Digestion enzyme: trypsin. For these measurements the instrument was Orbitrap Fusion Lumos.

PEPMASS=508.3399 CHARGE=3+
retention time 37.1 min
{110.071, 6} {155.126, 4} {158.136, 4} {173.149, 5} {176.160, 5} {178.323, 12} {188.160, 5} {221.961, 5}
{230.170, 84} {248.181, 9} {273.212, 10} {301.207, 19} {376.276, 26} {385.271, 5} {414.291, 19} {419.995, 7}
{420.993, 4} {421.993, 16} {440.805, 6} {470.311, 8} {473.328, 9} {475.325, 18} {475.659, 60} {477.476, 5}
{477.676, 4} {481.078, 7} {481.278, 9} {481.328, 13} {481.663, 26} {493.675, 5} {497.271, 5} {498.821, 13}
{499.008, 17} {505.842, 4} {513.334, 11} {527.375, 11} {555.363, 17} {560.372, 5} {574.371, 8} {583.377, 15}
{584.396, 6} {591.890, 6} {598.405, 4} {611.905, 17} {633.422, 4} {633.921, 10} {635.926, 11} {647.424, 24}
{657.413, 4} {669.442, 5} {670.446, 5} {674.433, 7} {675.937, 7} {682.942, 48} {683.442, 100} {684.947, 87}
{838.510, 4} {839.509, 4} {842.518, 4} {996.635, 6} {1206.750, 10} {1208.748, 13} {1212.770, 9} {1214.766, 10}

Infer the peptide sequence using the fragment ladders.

The precursor is at m/z 508.3399, its charge is 3+, and its neutral mass is 1521.998 Da.

y-ion series, C-terminus onward, starting at 19.018 (water plus a proton):
y1 376.276: +357.258 = K(+229.16)
y2 513.334: +137.058 = H
y(n) 996.635: +483.301 = an unread stretch
MH+ - last y ion: 526.37 = an unread stretch

b series read N-terminus first; origin at a proton (1.007):
b1 301.207: +300.200 = A with the terminal +229.16
b2 414.291: +113.084 = L/I
b3 527.375: +113.084 = L/I
b4 584.396: +57.021 = G

The complement of y 513.334 lies 426.28 from b 584.396: an unread stretch

That gives (tmt)-ALLG<426.28>HK(tmt); these steps do not settle the rest. Mass does not tell L from I, so L stands for either.

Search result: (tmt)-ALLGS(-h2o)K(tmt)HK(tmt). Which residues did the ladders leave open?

426.28: S(-h2o)K(tmt), 426.279 by calculation
Total: 1521.996 Da calculated, 1521.998 Da from the precursor.

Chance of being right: 0.90
Explained peaks: {"Imm-H": 110.071, "tag ion": 230.170, "a1": 273.212, "b1": 301.207, "y1": 376.276, "b2": 414.291, "y4^2": 470.311, "y5^2": 498.821, "b6^2": 505.842, "y2": 513.334, "b3": 527.375, "y6^2": 555.363, "b7^2": 574.371, "b4": 584.396, "y7^2": 611.905, "y5": 996.635}